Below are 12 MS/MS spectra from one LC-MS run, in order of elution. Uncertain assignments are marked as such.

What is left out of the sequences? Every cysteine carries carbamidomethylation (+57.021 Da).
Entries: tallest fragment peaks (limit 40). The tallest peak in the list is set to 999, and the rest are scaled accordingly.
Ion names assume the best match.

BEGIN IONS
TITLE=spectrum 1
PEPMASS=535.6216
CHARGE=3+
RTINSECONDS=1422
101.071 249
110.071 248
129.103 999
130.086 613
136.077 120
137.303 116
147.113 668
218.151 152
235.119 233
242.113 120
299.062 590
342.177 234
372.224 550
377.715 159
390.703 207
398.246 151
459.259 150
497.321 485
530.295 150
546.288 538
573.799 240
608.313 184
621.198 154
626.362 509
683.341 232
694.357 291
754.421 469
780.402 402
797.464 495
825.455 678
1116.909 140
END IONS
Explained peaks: y1 (147.113) | y2 (218.151) | y4 (372.224) | y5 (459.259) | y6 (546.288) | y7 (683.341) | y7++ (342.177) | y8 (780.402) | y8++ (390.703) | b3 (398.246) | b4 (497.321) | b5 (626.362) | b6 (754.421) | b6++ (377.715) | b7 (825.455) | b9++ (530.295) | b10++ (573.799) | b13++ (694.357) | y1-H2O (129.103) | y1-NH3 (130.086) | b11-H2O++ (608.313) | a7 (797.464) | internal PH (235.119) | internal SPG (242.113) | Imm-Q (101.071) | Imm-H (110.071)
Best candidate: RLQVEQAPHSSPGAK
Reliability: confident, 99%
Formula: C68H113N23O22
Intensity explained: 89%
Backbone bonds with an ion: 11 of 14
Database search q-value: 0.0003
Protein's organism: Homo sapiens

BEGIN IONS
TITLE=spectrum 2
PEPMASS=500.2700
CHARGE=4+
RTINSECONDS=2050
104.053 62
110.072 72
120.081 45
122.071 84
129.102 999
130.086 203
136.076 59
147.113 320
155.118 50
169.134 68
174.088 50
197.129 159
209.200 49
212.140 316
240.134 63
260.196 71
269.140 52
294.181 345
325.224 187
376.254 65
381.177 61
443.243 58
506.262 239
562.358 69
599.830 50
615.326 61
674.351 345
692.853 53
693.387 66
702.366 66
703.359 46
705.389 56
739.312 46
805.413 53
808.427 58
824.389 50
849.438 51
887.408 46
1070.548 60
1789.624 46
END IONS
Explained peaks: -
Best candidate: unassigned

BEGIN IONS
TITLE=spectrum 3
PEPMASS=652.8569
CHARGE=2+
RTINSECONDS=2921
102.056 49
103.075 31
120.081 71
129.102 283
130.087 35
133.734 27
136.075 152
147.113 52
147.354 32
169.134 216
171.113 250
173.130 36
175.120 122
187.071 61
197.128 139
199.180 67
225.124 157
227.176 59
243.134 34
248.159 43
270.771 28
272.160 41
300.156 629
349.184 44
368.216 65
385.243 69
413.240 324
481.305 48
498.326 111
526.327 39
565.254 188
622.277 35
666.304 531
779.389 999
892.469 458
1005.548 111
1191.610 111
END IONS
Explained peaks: y1 (175.120) | y3 (349.184) | y5 (565.254) | y6 (666.304) | y7 (779.389) | y8 (892.469) | y9 (1005.548) | y11 (1191.610) | b2 (171.113) | b3 (300.156) | b4 (413.240) | b5 (526.327) | a3 (272.160) | a4 (385.243) | a5 (498.326) | internal GE (187.071) | internal LI-CO (199.180) | internal EL-H2O (225.124) | internal LI (227.176) | internal EL (243.134) | Imm-E (102.056)
Best candidate: LGELILTSESSR
Reliability: confident, 99%
Formula: C55H97N15O21
Intensity explained: 77%
Backbone bonds with an ion: 9 of 11
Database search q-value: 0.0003
Protein's organism: Homo sapiens

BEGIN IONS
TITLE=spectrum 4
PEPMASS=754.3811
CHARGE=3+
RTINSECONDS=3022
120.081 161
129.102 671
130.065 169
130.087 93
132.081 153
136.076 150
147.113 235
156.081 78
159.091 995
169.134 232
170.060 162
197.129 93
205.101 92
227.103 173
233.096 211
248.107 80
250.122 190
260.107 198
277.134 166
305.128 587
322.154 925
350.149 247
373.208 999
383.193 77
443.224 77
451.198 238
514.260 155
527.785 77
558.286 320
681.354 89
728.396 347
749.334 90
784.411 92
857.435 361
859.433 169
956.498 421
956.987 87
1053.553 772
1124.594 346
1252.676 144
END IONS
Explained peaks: y1 (147.113) | y3 (373.208) | y5 (558.286) | y7 (728.396) | y8 (857.435) | y9 (956.498) | y10 (1053.553) | y11 (1124.594) | y12 (1252.676) | b2 (350.149) | b3 (451.198) | y1-H2O (129.102) | y1-NH3 (130.087) | a2 (322.154) | internal PV-CO (169.134) | internal PV (197.129) | internal TM-CO (205.101) | internal PE (227.103) | internal TM (233.096) | internal PVEG (383.193) | internal ANEK (443.224) | Imm-Y (136.076) | Imm-W (159.091)
Best candidate: WYTMLANEKAPVEGIGQPEK
Reliability: confident, 99%
Formula: C102H157N25O31S
Intensity explained: 75%
Backbone bonds with an ion: 11 of 19
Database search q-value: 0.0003
Protein's organism: Homo sapiens

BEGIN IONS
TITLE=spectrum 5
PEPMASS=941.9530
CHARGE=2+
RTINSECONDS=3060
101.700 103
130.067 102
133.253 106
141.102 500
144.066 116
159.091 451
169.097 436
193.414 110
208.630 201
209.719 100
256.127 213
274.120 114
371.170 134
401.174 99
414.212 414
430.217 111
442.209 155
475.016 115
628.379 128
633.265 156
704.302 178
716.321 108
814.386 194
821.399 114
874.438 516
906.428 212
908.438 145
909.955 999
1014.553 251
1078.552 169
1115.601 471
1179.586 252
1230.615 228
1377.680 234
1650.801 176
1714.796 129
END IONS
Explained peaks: y6 (821.399) | y7 (908.438) | y9 (1078.552) | y10 (1179.586) | y13++ (814.386) | y14 (1714.796) | y15++ (906.428) | b2 (169.097) | b3 (256.127) | b4 (442.209) | b6 (704.302) | y9-CH4SO (1014.553) | y10-CH4SO (1115.601) | y11-CH4SO (1230.615) | y14-CH4SO (1650.801) | a2 (141.102) | a4 (414.212) | internal PSW (371.170) | internal PSWFD (633.265) | Imm-W (159.091)
Best candidate: APSWFDTGLSEM(ox)RLEK
Reliability: probable, 90%
Formula: C83H127N21O27S
Intensity explained: 60%
Backbone bonds with an ion: 8 of 15
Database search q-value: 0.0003
Protein's organism: Homo sapiens

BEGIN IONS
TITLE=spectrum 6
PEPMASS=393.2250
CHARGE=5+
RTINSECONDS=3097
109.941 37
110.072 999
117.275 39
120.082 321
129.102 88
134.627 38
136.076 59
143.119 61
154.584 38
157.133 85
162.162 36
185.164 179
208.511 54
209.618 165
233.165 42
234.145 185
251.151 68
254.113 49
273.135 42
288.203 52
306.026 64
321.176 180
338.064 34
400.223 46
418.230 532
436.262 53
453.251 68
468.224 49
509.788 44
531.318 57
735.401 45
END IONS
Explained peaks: y2 (234.145) | y3 (321.176) | y4 (418.230) | y4++ (209.618) | y5 (531.318) | b8++ (436.262) | y1-H2O (129.102) | y4-H2O (400.223) | a2 (185.164) | internal LH (251.151) | Imm-H (110.072) | Imm-F (120.082) | Imm-Y (136.076)
Best candidate: LVALHTVHFIYHLPSSK
Reliability: probable, 90%
Formula: C94H144N24O22
Intensity explained: 77%
Backbone bonds with an ion: 5 of 16
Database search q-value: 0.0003
Protein's organism: Homo sapiens

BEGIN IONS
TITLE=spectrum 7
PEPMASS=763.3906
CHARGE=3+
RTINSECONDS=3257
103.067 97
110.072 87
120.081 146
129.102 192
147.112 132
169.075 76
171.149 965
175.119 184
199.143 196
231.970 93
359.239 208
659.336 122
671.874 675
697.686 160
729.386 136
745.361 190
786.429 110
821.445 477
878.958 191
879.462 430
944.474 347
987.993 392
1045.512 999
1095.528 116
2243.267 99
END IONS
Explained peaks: y1 (175.119) | y3 (359.239) | y11++ (671.874) | y12++ (729.386) | y14++ (821.445) | y15++ (878.958) | y16++ (944.474) | y17++ (987.993) | y18++ (1045.512) | b2 (199.143) | a2 (171.149)
Best candidate: VVDSMDALDKVVQEREDALR
Reliability: probable, 90%
Formula: C95H162N28O35S
Intensity explained: 70%
Backbone bonds with an ion: 9 of 19
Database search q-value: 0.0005
Protein's organism: Homo sapiens

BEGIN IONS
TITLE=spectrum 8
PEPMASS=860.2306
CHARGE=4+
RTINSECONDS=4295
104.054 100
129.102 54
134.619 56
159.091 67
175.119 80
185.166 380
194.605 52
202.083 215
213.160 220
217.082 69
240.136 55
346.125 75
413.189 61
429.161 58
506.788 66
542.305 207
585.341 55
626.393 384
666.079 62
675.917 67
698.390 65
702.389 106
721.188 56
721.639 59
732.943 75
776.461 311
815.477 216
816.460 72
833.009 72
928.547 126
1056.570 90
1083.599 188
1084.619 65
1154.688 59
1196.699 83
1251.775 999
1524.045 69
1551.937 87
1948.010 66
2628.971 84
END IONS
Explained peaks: y1 (175.119) | y6 (702.389) | y7 (815.477) | y8 (928.547) | y11 (1251.775) | y11++ (626.393) | y12++ (675.917) | y13++ (732.943) | y14 (1551.937) | y14++ (776.461) | y15++ (833.009) | b2 (213.160) | b9++ (506.788) | b10 (1083.599) | b10++ (542.305) | b11 (1196.699) | a2 (185.166) | internal SN (202.083) | internal ES (217.082) | internal TDE (346.125) | Imm-M (104.054)
Best candidate: LVESKVELNALMTDETISNVPILILGNKIDR
Reliability: probable, 90%
Formula: C151H261N39O49S
Intensity explained: 77%
Backbone bonds with an ion: 13 of 30
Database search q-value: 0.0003
Protein's organism: Homo sapiens

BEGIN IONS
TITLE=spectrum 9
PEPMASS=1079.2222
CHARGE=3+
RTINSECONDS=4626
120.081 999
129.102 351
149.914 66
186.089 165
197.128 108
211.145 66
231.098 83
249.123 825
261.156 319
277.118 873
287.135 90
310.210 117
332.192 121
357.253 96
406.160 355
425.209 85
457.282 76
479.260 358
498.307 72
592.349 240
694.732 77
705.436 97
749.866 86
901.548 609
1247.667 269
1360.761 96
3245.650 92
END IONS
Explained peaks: y2 (261.156) | y3 (332.192) | y4 (479.260) | y5 (592.349) | y8 (901.548) | y12 (1360.761) | b2 (277.118) | b3 (406.160) | y1-H2O (129.102) | a2 (249.123) | internal VP (197.128) | internal ET (231.098) | internal TGQ (287.135) | internal PVL (310.210) | Imm-F (120.081)
Best candidate: FEETGQELAELLEEEKLSCVPVLIFANK
Reliability: probable, 90%
Formula: C145H231N33O48S
Intensity explained: 82%
Backbone bonds with an ion: 8 of 27
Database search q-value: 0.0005
Protein's organism: Homo sapiens

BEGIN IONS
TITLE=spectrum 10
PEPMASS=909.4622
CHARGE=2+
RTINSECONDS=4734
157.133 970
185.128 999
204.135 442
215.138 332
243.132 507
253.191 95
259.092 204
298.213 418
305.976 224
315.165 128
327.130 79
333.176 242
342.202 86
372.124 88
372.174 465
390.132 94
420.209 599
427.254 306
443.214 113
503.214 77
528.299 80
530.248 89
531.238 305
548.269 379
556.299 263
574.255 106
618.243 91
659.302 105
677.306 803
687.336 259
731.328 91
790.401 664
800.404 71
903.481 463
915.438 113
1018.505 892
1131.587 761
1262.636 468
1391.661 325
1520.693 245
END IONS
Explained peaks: y2 (204.135) | y3 (333.176) | y4 (420.209) | y5 (548.269) | y6 (677.306) | y7 (790.401) | y8 (903.481) | y9 (1018.505) | y10 (1131.587) | y11 (1262.636) | y12 (1391.661) | y13 (1520.693) | b2 (185.128) | b3 (298.213) | b4 (427.254) | b5 (556.299) | b6 (687.336) | b8 (915.438) | y3-H2O (315.165) | y5-H2O (530.248) | y5-NH3 (531.238) | y6-H2O (659.302) | a2 (157.133) | a5 (528.299) | internal IE-CO (215.138) | internal IE (243.132) | internal EE (259.092) | internal LDL (342.202) | internal EEM-H2O (372.124) | internal IEE (372.174) | internal EEM (390.132) | internal IEEM (503.214)
Best candidate: AIIEEMLDLLEQSEGK
Reliability: confident, 99%
Formula: C78H132N18O29S
Intensity explained: 93%
Backbone bonds with an ion: 13 of 15
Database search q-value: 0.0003
Protein's organism: Homo sapiens

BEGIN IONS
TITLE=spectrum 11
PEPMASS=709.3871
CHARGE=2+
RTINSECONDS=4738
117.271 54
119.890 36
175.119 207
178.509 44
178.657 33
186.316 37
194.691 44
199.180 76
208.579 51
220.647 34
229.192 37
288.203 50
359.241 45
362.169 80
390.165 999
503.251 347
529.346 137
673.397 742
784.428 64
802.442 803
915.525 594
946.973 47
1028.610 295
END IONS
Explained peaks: y1 (175.119) | y7 (915.525) | y8 (1028.610) | b3 (390.165) | b4 (503.251) | a3 (362.169)
Best candidate: YEPLMLRKPDR
Reliability: possible, 60%

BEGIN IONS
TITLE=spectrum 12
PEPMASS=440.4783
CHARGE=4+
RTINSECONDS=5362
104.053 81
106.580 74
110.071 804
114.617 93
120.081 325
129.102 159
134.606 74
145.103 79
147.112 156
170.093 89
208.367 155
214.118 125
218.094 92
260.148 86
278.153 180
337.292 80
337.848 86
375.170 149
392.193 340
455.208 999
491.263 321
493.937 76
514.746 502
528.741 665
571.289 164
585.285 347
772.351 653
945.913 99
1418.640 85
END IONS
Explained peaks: y1 (147.112) | y2 (278.153) | y3 (392.193) | y4 (491.263) | b5 (772.351) | b6++ (455.208) | b7++ (528.741) | b8++ (585.285) | y1-H2O (129.102) | y3-NH3 (375.170) | internal VN (214.118) | Imm-M (104.053) | Imm-H (110.071) | Imm-F (120.081)
Best candidate: YREWHHFLVVNMK
Reliability: confident, 99%
Formula: C83H119N23O18S
Intensity explained: 74%
Backbone bonds with an ion: 8 of 12
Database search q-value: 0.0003
Protein's organism: Homo sapiens

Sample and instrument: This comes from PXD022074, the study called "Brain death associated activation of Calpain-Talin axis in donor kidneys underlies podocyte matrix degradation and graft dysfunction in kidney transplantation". Species sampled: Homo sapiens. The sample: run type: fraction series; material: kidney cortex biopsy, pooled; fraction: gel slice 20. The proteins underwent trypsin digestion. Acquisition instrument: Q Exactive HF.